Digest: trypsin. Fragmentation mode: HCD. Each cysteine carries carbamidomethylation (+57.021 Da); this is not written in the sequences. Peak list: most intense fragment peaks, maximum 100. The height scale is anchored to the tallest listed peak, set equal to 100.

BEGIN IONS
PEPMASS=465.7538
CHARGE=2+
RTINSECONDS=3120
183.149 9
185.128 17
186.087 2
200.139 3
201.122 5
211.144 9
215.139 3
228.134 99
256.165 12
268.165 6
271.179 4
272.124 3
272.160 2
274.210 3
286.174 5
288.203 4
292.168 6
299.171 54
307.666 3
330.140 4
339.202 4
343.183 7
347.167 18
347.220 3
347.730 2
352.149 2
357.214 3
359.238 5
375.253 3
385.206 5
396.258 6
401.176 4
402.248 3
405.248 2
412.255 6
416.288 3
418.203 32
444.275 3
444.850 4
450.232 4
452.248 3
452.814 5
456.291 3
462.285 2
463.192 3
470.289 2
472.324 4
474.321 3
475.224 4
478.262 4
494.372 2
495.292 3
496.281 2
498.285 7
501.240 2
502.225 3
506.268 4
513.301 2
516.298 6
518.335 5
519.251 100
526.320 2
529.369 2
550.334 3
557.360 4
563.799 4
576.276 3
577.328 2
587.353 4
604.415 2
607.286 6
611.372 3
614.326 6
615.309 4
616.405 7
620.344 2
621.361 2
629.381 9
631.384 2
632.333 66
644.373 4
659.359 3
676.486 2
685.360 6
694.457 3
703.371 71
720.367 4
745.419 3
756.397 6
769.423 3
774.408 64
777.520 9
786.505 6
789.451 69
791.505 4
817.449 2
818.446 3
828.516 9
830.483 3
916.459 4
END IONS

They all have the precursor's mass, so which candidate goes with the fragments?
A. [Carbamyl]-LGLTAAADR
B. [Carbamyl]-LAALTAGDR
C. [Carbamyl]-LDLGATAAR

The answer is B.

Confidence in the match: 0.99
Explained peaks: 519.251 is y5 | 228.134 is b2 | 703.371 is y7 | 632.333 is y6 | 774.408 is y8 | 299.171 is b3 | 418.203 is y4 | 347.167 is y3 | 185.128 is internal-AL | 256.165 is internal-AAL | 343.183 is y7-H2O(2+) | 268.165 is internal-ALT-H2O | 614.326 is y6-H2O | 412.255 is b4 | 685.360 is y7-H2O | 286.174 is internal-ALT | 401.176 is y4-NH3 | 330.140 is y3-NH3 | 615.309 is y6-NH3 | 271.179 is a3 | 495.292 is b5-H2O | 215.139 is internal-LT | 307.666 is y6-H2O(2+) | 357.214 is internal-AALT | 502.225 is y5-NH3 | 200.139 is a2 | 513.301 is b5 | 501.240 is y5-H2O